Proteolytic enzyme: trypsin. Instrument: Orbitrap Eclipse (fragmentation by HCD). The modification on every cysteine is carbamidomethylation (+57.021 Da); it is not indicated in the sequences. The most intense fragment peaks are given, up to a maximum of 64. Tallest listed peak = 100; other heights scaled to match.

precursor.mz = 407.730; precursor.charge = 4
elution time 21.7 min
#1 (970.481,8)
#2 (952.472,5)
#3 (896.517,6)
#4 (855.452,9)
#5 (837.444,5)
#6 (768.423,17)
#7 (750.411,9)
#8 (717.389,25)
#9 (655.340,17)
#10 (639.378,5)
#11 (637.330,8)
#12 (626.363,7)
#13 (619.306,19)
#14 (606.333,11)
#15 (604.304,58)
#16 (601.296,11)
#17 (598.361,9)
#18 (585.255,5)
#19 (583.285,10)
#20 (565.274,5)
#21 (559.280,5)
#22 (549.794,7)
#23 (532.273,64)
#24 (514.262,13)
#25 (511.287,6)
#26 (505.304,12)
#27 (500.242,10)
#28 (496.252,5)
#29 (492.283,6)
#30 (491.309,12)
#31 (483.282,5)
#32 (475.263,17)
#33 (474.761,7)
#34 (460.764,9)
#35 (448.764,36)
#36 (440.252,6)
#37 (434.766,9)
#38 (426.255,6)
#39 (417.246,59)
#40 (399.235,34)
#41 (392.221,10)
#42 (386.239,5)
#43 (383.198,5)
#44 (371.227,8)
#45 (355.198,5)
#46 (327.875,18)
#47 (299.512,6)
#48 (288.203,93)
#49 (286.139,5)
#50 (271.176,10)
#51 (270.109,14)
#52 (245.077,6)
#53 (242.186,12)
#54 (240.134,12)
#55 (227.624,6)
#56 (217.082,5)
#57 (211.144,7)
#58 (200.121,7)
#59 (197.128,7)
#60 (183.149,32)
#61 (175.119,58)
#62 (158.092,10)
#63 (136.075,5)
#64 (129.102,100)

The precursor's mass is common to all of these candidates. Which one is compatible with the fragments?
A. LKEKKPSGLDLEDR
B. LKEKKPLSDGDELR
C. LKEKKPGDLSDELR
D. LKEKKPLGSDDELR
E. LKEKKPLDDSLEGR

C

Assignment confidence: 0.98
Interpreted peaks: 158.092 (y1-NH3) | 175.119 (y1) | 200.121 (y3-H2O++) | 217.082 (internal DE-CO) | 242.186 (b2) | 245.077 (internal DE) | 270.109 (internal PGD) | 271.176 (y2-NH3) | 286.139 (internal GDL) | 288.203 (y2) | 299.512 (b8+++) | 371.227 (b3) | 386.239 (internal KEK) | 399.235 (y3-H2O) | 417.246 (y3) | 440.252 (b8-NH3++) | 448.764 (b8++) | 505.304 (b9++) | 514.262 (y4-H2O) | 532.273 (y4) | 585.255 (internal PGDLSD) | 601.296 (y5-H2O) | 606.333 (b11++) | 619.306 (y5) | 896.517 (b8)